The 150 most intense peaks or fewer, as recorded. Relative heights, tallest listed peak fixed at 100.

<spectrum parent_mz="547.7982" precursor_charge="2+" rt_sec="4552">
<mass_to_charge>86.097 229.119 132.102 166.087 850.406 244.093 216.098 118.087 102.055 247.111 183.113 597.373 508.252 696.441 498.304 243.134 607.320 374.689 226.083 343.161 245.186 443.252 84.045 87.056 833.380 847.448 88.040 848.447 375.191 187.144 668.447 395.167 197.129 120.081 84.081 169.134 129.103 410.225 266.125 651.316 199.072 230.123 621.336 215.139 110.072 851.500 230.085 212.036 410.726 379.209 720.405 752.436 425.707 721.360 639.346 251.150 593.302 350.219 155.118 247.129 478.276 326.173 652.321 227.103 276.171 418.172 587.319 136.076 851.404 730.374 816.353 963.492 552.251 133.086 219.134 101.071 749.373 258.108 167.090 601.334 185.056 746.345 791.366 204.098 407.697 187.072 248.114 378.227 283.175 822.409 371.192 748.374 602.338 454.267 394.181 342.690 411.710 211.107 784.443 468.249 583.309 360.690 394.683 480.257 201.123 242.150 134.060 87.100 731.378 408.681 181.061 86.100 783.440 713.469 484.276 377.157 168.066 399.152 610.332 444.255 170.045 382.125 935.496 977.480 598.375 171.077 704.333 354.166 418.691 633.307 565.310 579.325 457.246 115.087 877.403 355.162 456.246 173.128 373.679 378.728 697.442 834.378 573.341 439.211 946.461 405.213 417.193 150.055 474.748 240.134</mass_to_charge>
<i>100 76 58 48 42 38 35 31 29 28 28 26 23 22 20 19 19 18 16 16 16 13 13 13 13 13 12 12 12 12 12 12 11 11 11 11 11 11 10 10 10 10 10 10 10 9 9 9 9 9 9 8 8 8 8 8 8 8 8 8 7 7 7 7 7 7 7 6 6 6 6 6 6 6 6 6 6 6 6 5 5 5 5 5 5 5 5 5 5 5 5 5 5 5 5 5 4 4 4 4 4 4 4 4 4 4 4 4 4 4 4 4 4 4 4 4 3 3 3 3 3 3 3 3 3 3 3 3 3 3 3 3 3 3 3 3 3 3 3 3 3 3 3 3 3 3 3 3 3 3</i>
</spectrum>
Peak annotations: immonium E-18 84.045 | immonium L/I 86.097 | a1 87.056 | immonium L/I iso1 87.100 | immonium Q 101.071 | immonium E 102.055 | immonium H 110.072 | y1 132.102 | a2 216.098 | b2-18 226.083 | b2 244.093 | y2 245.186 | b3 343.161 | internal-VLH 350.219 | internal-QEL 371.192 | internal-HQE-18 377.157 | internal-LHQ 379.209 | internal-HQE 395.167 | b7-17^2 417.193 | b7^2 425.707 | b4 456.246 | internal-VLHQ 478.276 | y4-18 484.276 | internal-LHQE 508.252 | a5 565.310 | b5 593.302 | y5-18 621.336 | y5 639.346 | b6-17 704.333 | b6 721.360 | y6 752.436 | a7 822.409 | b7-17 833.380 | b7-17 iso1 834.378 | b7 850.406 | b7 iso1 851.404 | y7 851.500 | a8 935.496 | b8-17 946.461 | b8 963.492
Sequence: NEVLHQELL (very strong)
Mods: none; Molecular formula: C48H79N13O16; Precursor mass error: +4.6 ppm; Cleavages seen: 7 of 8; Observed mass: 1093.582 Da; Stretches of unproven order: N1-E2
Likely co-fragmented peptide: VM[+15.9949]FKEPVEV [z=2] - y1 118.087 | b2 247.111 | y2 247.129 | b3 394.181 | y4 443.252 | b5 651.316 | b6 748.374

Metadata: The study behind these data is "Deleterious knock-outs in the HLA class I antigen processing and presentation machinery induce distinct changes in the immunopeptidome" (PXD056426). The sample was obtained from Homo sapiens. Sample details: strain: HAP1; material: cultured cells; extract: HLA class I immunopeptides (W6/32 immunoprecipitation). Protease treatment was omitted before the peptides were measured. Spectra were recorded on Q Exactive HF using HCD fragmentation.